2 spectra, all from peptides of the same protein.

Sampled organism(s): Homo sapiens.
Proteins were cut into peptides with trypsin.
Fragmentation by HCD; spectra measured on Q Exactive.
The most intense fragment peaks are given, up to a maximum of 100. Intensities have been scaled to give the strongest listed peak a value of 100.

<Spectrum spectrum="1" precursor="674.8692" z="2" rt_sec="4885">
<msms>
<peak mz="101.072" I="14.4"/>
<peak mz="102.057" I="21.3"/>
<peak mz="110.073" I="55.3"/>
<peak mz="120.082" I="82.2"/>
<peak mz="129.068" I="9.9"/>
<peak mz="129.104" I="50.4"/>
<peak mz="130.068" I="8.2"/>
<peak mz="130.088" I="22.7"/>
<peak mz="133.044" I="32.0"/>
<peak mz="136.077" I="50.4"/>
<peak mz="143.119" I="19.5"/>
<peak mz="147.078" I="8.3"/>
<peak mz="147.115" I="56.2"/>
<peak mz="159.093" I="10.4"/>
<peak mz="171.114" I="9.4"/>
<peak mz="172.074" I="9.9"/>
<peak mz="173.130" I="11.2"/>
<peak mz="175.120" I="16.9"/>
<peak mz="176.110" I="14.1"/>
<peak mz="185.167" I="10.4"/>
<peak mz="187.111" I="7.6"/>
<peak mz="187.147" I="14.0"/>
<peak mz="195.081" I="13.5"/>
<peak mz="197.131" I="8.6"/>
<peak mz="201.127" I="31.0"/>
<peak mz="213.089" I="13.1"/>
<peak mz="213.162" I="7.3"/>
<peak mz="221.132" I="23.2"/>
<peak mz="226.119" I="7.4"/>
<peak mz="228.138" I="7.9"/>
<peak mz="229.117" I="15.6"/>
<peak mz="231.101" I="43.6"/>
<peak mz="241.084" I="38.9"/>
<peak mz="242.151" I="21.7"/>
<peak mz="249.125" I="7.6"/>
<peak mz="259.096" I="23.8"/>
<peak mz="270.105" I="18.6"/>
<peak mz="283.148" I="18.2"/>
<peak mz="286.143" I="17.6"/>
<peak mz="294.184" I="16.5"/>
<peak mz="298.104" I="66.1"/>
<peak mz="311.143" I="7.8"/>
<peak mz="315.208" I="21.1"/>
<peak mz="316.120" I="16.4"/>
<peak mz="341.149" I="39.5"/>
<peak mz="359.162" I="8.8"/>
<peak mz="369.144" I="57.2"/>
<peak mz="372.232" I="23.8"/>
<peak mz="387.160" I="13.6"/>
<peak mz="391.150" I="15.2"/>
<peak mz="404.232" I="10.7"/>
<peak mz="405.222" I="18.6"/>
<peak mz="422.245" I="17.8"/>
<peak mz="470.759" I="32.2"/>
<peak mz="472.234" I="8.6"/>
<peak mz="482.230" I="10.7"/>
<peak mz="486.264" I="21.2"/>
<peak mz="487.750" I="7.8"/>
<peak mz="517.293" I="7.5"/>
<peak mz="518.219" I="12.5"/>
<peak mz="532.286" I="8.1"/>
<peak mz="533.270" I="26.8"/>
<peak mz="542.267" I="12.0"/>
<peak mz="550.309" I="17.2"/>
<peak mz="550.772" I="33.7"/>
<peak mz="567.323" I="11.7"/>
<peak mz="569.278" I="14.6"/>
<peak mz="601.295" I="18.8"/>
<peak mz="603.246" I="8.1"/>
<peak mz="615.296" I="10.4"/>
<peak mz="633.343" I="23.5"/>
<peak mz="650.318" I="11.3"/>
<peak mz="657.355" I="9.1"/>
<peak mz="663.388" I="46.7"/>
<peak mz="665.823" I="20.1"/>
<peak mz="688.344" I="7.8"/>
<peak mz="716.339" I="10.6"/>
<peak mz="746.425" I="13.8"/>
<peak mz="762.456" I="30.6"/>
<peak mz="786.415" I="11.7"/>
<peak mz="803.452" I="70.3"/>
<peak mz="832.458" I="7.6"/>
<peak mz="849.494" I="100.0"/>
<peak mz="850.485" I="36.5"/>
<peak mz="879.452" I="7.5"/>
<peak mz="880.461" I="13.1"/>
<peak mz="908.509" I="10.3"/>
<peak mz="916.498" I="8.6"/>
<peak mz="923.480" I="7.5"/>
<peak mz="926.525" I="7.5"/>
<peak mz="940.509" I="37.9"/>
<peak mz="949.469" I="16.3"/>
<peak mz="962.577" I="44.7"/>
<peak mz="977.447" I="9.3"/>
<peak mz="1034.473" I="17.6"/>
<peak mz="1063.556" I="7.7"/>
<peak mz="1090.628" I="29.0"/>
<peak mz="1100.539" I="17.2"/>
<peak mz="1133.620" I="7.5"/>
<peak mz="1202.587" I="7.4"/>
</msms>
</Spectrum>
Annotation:
Q immonium 101.072
a1 102.057
F immonium 120.082
y1-H2O 129.104
y1-NH3 130.088
y1 147.115
a2 231.101
b2-H2O 241.084
internal-GAL 242.151
b2 259.096
y2 294.184
b3-H2O 298.104
b3 316.120
a4 359.162
b4-H2O 369.144
b4 387.160
y3-H2O 404.232
y3-NH3 405.222
y3 422.245
b5-H2O 482.230
y4-NH3 533.270
y4 550.309
y5 663.388
y6 762.456
y7-NH3 832.458
y7 849.494
y8 962.577
y10 1090.628
Best match: EEGALSVLQQFK
Posterior probability: 99%

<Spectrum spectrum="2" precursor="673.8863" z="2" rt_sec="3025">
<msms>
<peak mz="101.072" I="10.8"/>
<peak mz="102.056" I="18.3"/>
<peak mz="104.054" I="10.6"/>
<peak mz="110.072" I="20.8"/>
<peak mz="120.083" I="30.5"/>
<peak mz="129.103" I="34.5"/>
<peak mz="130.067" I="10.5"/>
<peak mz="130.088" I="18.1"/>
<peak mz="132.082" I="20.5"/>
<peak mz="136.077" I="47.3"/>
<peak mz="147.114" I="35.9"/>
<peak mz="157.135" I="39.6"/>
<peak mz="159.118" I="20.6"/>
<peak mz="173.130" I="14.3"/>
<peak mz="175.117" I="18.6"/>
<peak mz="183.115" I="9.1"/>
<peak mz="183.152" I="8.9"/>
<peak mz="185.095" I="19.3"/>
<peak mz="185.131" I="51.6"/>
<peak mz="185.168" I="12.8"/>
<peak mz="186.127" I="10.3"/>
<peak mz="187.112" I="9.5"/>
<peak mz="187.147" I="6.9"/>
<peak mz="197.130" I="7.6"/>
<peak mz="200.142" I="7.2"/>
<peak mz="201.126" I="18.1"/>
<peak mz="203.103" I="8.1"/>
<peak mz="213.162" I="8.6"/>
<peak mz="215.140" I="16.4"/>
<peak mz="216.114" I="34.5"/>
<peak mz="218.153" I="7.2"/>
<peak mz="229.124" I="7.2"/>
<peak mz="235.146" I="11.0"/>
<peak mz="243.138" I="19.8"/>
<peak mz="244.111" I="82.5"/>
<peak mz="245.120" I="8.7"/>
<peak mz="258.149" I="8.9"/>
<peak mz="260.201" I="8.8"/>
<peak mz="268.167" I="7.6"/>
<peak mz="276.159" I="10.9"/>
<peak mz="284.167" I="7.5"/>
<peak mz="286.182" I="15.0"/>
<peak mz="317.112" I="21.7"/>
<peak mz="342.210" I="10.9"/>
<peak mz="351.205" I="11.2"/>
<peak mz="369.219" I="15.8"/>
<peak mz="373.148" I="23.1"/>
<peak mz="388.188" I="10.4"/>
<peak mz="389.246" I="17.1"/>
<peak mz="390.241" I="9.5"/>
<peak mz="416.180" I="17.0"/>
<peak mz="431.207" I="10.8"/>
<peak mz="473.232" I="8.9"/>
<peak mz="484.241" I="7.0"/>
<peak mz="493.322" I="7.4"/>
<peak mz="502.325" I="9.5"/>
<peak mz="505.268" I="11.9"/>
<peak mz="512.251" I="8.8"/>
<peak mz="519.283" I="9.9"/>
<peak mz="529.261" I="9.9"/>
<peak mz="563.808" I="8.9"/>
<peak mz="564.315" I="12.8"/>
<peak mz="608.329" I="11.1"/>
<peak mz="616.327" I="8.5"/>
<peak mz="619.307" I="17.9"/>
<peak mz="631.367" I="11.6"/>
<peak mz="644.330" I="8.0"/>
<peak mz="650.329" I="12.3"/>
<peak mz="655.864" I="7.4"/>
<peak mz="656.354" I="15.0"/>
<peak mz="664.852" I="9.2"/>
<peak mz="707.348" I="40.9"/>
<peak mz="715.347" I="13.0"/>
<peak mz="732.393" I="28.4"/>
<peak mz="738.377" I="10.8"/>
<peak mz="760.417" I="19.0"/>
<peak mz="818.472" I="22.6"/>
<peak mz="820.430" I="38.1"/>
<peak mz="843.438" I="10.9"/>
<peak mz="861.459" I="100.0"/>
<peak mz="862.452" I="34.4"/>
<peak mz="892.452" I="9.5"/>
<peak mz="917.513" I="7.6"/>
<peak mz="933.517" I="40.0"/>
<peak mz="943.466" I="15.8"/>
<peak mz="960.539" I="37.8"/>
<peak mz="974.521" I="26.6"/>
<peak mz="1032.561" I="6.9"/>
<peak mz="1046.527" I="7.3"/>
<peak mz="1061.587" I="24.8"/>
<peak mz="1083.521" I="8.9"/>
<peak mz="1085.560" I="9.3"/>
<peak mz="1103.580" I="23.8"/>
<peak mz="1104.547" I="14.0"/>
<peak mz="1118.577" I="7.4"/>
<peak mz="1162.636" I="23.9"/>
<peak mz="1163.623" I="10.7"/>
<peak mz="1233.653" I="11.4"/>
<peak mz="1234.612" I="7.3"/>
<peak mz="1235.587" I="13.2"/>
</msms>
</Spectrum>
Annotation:
E immonium 102.056
y1-H2O 129.103
y1-NH3 130.088
y1 147.114
a2 157.135
b2 185.131
y2-H2O 258.149
b3-H2O 268.167
y2 276.159
b3 286.182
b4-H2O 369.219
y3 389.246
internal-TEEI 473.232
y4 502.325
y11-H2O(2+) 608.329
y5 631.367
y6 760.417
y7 861.459
y8 960.539
y9 1061.587
y10 1162.636
Best match: LATTVTEEILEK
Posterior probability: 99%

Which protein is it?
Heterogeneous nuclear ribonucleoprotein R (HNRNPR, O43390).

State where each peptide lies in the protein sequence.
EEGALSVLQQFK (73-84), LATTVTEEILEK (348-359).

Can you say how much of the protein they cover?
4% of the sequence (24 out of 633 residues).